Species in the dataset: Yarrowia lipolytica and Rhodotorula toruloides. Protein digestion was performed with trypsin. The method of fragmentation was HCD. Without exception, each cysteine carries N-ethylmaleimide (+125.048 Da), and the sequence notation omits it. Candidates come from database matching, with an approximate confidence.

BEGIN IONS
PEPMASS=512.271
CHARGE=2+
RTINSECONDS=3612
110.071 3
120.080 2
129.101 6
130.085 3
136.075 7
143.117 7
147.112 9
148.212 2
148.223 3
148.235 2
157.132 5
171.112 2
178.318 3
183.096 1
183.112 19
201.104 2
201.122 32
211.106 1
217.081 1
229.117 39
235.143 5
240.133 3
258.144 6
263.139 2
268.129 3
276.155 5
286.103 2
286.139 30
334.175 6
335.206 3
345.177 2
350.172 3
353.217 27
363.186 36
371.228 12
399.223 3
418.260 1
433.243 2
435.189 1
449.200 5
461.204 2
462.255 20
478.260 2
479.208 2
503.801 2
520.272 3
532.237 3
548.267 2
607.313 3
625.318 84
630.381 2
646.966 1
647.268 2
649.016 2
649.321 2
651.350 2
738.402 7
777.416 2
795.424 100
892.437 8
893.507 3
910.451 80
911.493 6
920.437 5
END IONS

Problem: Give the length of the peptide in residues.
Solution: Peptide length = 9 residues.

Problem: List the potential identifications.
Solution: LDGIYVSEK, 99%

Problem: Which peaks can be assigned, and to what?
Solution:
y1 +K	147.112
y2 +E	276.155
y3 +S	363.186
y4 +V	462.255
y5 +Y	625.318
y6 +I	738.402
y7 +G	795.424
y8 +D	910.451
b2 +LD	229.117
b3 +G	286.139
b4 +I	399.223
y1-H2O	129.101
y1-NH3	130.085
y3-H2O	345.177
y5-H2O	607.313
y7-H2O	777.416
y8-H2O	892.437
b2-H2O	211.106
b3-H2O	268.129
a2	201.122
a3	258.144
a4	371.228
internal GI-CO	143.117
internal GI	171.112
internal SE	217.081
internal YV-CO	235.143
internal YV	263.139
internal GIY	334.175
internal YVS	350.172
internal GIYV	433.243
internal DGIY	449.200
imm(Y)	136.075

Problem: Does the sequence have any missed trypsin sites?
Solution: Count: 0.

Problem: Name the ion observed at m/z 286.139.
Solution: The m/z 286.139 peak is b3, meaning the first 3 residues (LDG), charge 1+.